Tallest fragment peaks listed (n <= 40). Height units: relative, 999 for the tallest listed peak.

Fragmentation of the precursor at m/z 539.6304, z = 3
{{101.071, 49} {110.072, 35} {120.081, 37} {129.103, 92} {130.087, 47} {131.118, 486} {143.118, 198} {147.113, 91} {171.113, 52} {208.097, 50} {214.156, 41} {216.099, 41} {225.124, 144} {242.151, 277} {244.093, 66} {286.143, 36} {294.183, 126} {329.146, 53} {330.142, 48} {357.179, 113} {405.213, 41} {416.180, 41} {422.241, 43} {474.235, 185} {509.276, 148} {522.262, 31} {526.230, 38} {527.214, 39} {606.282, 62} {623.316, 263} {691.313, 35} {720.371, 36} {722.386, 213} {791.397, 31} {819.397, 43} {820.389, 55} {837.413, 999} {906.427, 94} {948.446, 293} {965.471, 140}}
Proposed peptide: RAPVVTIMGHVDHGK
Certainty: 60%
Alternatives: other - 40%
Fragment assignments:
110.07  Imm-H
129.10  y1-H2O
130.09  y1-NH3
147.11  y1
722.39  y14-NH3^2+
Looks chimeric with: LQDVNSQFK (2+), giving b2 242.15, y2 294.18, b3 357.18, y3 422.24, y4 509.28, y5 623.32, y7 837.41, y8 965.47

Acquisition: The sample analysed here came from Saccharomyces cerevisiae. The sample: material: mitochondria; genotype: wild type; method: Orbitrap Exploris 480, DDA positive mode. The protease here was trypsin. The technique used to fragment the peptides was HCD.